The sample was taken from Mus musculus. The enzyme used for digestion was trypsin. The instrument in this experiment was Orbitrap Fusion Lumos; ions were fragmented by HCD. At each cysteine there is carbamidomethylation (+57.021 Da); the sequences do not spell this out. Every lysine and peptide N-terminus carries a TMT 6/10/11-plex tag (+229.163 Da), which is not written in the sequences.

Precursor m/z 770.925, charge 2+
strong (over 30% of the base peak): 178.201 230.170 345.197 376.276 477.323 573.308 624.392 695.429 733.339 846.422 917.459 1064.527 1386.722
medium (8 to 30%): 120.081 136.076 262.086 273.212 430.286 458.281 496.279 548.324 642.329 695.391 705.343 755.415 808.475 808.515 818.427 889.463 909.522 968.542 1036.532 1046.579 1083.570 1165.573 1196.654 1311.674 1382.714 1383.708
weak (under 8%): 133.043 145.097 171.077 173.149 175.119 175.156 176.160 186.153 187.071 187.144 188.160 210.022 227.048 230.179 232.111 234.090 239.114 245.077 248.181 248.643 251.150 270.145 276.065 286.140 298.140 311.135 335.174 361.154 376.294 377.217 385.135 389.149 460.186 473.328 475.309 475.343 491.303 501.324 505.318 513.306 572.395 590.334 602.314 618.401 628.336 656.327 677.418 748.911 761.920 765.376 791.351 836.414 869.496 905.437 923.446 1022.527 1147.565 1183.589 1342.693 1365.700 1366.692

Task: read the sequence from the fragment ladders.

The precursor appears at m/z 770.925 with charge 2+; its neutral mass is 1539.835 Da.

Starting from water plus a proton (19.018), the y series reads from the C-terminus:
y1 376.276: +357.258 = K(+229.16)
y2 477.323: +101.047 = T
y3 624.392: +147.069 = F
y4 695.429: +71.037 = A
y5 808.515: +113.086 = L/I
y6 968.542: +160.027 = C(+57.02)
y7 1083.570: +115.028 = D
y8 1196.654: +113.084 = L/I
MH+ minus the last y ion: 344.19 = D with the terminal +229.16

b series, read from the N-terminus, starting from a proton (1.007):
b1 345.197: +344.190 = D with the terminal +229.16
b2 458.281: +113.084 = L/I
b3 573.308: +115.027 = D
b4 733.339: +160.031 = C(+57.02)
b5 846.422: +113.083 = L/I
b6 917.459: +71.037 = A
b7 1064.527: +147.068 = F
b8 1165.573: +101.046 = T
Last b ion to whole peptide (MH+, less water): 357.26 = K(+229.16)

The matched peptide reads DIDCIAFTK and has a calculated mass of 1539.837 Da. Caveat: nothing in these steps tells L from I.

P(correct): 0.99
Interpreted peaks:
120.081  Imm-F
133.043  Imm-C(cam)
230.170  intact tag
276.065  internal-DC
345.197  b1
376.276  y1
389.149  internal-IDC
430.286  a2
458.281  b2
460.186  internal-DCIA
477.323  y2
573.308  b3
624.392  y3
677.418  y4-H2O
695.429  y4
705.343  a4
733.339  b4
761.920  precursor-H2O²⁺
808.515  y5
818.427  a5
846.422  b5
889.463  a6
917.459  b6
968.542  y6
1036.532  a7
1064.527  b7
1083.570  y7
1147.565  b8-H2O
1165.573  b8
1196.654  y8